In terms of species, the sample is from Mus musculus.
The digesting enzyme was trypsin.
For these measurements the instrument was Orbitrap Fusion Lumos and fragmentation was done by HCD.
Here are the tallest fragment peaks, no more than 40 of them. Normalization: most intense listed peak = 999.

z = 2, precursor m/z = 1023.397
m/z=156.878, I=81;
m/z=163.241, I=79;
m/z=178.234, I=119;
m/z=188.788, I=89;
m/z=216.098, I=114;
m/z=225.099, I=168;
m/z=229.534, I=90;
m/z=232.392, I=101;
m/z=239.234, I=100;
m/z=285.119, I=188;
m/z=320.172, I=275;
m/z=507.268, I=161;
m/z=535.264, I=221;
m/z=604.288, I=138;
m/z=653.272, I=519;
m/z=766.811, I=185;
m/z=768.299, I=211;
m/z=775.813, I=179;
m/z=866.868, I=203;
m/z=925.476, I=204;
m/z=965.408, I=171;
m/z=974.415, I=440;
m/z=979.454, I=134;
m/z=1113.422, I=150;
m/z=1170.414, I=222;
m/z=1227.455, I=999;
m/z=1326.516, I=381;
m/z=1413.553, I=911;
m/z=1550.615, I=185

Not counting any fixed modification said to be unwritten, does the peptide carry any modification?
Yes (phosphorylation on S3 and carbamidomethylation on C16).

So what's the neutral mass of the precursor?
The neutral mass is 2044.779 Da, from (m/z − 1.00728) × 2.

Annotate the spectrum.
653.27 y6 | 768.30 y7 | 1113.42 y10 | 1170.41 y11 | 1227.46 y12 | 1326.52 y13 | 1413.55 y14 | 1550.62 y15 | 775.81 y15^2 | 216.10 b2 | 766.81 y15-H2O^2 | 866.87 y17-H3PO4^2 | 285.12 b3-H3PO4 | 535.26 b5-H3PO4 | 974.42 prec-H3PO4^2 | 225.10 internal HS

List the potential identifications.
SQS(+79.97)LHSVGGTEDDSSC(+57.02)GSR (confident, 98%)

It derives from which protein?
Neuronal tyrosine-phosphorylated phosphoinositide-3-kinase adapter 2 (Nyap2, Q8BM65), residues 118 to 136.